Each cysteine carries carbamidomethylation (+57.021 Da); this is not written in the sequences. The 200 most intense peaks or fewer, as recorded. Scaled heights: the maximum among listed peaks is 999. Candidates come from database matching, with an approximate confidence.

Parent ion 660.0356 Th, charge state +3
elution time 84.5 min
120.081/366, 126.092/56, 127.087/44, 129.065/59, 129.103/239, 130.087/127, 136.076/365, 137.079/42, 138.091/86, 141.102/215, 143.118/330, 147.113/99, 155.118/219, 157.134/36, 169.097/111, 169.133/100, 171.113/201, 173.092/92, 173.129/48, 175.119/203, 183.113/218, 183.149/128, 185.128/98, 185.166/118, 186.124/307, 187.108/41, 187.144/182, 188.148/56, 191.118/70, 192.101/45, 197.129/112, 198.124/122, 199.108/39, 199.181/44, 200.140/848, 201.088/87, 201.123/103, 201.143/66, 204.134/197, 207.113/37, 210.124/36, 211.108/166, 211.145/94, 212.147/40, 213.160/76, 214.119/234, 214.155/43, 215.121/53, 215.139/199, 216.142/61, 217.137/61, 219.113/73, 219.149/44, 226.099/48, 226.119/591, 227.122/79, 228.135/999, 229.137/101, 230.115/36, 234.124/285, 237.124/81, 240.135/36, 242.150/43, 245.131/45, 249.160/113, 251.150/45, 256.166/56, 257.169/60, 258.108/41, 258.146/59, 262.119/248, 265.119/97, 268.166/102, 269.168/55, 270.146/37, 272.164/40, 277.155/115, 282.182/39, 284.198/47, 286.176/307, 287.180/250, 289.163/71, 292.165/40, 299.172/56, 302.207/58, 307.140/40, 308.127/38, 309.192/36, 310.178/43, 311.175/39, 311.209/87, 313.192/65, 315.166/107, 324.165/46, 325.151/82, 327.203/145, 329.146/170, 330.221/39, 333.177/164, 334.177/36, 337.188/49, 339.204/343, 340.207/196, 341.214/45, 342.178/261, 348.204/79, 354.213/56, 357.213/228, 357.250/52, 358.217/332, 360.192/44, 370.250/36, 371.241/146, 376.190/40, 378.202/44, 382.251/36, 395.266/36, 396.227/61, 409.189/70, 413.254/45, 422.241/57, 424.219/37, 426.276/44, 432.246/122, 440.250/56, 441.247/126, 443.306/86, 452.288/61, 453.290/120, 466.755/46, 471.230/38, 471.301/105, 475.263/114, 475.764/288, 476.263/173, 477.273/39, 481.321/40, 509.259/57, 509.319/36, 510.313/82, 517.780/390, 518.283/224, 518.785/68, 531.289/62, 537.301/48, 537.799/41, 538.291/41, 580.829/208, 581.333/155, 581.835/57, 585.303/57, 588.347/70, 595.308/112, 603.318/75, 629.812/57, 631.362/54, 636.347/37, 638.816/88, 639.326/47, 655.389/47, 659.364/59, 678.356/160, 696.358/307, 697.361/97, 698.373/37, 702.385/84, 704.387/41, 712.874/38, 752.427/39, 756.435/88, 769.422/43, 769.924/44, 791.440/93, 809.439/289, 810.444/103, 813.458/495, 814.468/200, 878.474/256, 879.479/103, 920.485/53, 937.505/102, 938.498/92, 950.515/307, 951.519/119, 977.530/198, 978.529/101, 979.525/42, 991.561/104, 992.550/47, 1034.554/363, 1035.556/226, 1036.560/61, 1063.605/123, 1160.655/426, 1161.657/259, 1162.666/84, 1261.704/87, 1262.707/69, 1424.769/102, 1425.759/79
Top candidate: NLNVIYTPLHGTGNIPVR
Confidence: 0.99
Alternatives: none
PTMs: none; Molecular formula: C89H144N26O25; Calculated mass: 1977.0796 Da; Error: +2.7 ppm; Matched intensity: 32%; Backbone bonds with an ion: 13 of 17; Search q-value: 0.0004; Order taken from the database: N1-L2, G13-I15, P16-V17
Interpreted peaks: 136.076 is immonium Y; 137.079 is immonium Y M+1; 175.119 is y1; 186.124 is y3^2; 200.140 is a2; 201.143 is a2 M+1; 210.124 is b2-18; 211.108 is b2-17; 228.135 is b2; 229.137 is b2 M+1; 324.165 is b3-18; 325.151 is b3-17; 327.203 is int. LNV; 342.178 is b3; 348.204 is int. PLH; 354.213 is y3-17; 360.192 is int. IYT-18; 371.241 is y3; 378.202 is int. IYT; 413.254 is a4; 424.219 is b4-17; 441.247 is b4; 466.755 is y9-18^2; 475.764 is y9^2; 476.263 is y9^2 M+1; 477.273 is int. VIYT; 537.301 is b5-17; 580.829 is y11^2; 581.333 is y11^2 M+1; 581.835 is y11^2 M+2; 603.318 is b11-17^2; 631.362 is y12^2; 655.389 is y6; 756.435 is y7; 813.458 is y8; 814.468 is y8 M+1; 950.515 is y9; 951.519 is y9 M+1; 1063.605 is y10; 1160.655 is y11; 1161.657 is y11 M+1; 1162.666 is y11 M+2; 1261.704 is y12; 1262.707 is y12 M+1; 1424.769 is y13

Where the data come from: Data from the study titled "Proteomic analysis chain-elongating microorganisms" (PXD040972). The sample: organism: Clostridium kluyveri-dominated enrichment culture; material: cell pellet; medium: mineral medium. Digestion was done with trypsin. The instrument in this experiment was Q Exactive; ions were fragmented by HCD.